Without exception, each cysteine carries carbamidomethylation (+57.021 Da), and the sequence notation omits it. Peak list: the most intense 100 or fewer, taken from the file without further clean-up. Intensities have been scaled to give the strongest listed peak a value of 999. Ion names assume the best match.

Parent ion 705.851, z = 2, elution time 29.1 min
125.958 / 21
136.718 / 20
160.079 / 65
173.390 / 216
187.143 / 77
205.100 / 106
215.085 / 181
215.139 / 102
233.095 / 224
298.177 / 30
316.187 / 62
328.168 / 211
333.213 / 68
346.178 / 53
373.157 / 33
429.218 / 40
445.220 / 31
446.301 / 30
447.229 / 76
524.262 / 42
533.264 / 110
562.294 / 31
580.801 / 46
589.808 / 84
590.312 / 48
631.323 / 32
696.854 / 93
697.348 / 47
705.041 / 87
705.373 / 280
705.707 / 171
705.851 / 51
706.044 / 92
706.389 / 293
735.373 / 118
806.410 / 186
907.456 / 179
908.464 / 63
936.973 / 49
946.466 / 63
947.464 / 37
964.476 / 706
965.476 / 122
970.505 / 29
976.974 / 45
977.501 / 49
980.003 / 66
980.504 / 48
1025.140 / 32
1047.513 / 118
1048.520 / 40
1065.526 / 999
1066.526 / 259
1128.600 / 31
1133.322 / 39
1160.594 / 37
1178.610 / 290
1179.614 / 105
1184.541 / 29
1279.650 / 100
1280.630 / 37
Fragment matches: internal TI-CO = 187.143, a2 = 205.100, b2-H2O = 215.085, internal TI = 215.139, b2 = 233.095, y3-NH3 = 316.187, b3-H2O = 328.168, y3 = 333.213, b3 = 346.178, b4-H2O = 429.218, y8-H2O^2 = 445.220, y4 = 446.301, b4 = 447.229, y10-H2O^2 = 524.262, y10^2 = 533.264, y11-H2O^2 = 580.801, y11^2 = 589.808, y11^2 iso1 = 590.312, y12-H2O^2 = 631.323, p-H2O^2 = 696.854, p^2 = 705.851, y6 = 735.373, y7 = 806.410, y8 = 907.456, y8 iso1 = 908.464, y9-H2O = 946.466, y9-H2O iso1 = 947.464, y9 = 964.476, y9 iso1 = 965.476, y10-H2O = 1047.513, y10-H2O iso1 = 1048.520, y10 = 1065.526, y10 iso1 = 1066.526, y11-H2O = 1160.594, y11 = 1178.610, y11 iso1 = 1179.614, y12 = 1279.650
Candidate: MTITGTACELSVK [0.99]
Modified residues: only the fixed ones | Elemental formula: C58H103N15O21S2 | Taxon: Ferrimicrobium acidiphilum | Order not shown by the fragments: C8-E9, S11-K13

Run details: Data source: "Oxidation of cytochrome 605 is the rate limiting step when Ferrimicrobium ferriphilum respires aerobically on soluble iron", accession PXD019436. Sample organism: Ferrimicrobium acidiphilum DSM 19497. Enzyme: trypsin. Fragmentation: HCD; instrument: Orbitrap Fusion.